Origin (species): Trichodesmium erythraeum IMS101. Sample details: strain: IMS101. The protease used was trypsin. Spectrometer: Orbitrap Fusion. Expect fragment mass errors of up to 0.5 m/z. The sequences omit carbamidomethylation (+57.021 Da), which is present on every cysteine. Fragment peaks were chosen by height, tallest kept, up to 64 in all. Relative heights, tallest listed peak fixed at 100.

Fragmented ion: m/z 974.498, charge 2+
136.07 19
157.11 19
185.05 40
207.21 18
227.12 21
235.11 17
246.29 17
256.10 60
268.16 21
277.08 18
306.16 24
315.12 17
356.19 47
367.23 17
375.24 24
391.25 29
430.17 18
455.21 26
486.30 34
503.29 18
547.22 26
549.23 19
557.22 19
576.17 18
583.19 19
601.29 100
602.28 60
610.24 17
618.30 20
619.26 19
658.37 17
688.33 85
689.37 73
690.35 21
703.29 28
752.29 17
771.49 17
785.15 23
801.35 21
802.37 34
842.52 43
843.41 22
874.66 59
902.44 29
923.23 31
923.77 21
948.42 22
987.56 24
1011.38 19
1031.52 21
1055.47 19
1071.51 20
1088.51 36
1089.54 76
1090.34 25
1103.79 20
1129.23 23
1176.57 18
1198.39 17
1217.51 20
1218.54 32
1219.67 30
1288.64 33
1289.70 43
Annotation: y2 (246.29) | y3 (375.24) | y5 (601.29) | y6 (688.33) | y7 (801.35) | y8 (902.44) | y9 (1031.52) | y10 (1088.51) | y11 (1217.51) | y12 (1288.64) | b2 (185.05) | b3 (256.10) | y10-NH3 (1071.51) | a2 (157.11) | a4 (391.25) | a7 (703.29) | imm Y (136.07)
Best match: IAAYLQAEGETISPEEVK
Estimated probability: 0.99
PTMs: none | Monoisotopic mass: 1946.9837 Da | Intensity explained: 32% | Backbone bonds with an ion: 12 of 17 | Protein's organism: Trichodesmium erythraeum | Order not fixed by the main ion series: I1-A2, Y4-Q6, P14-E15, V17-K18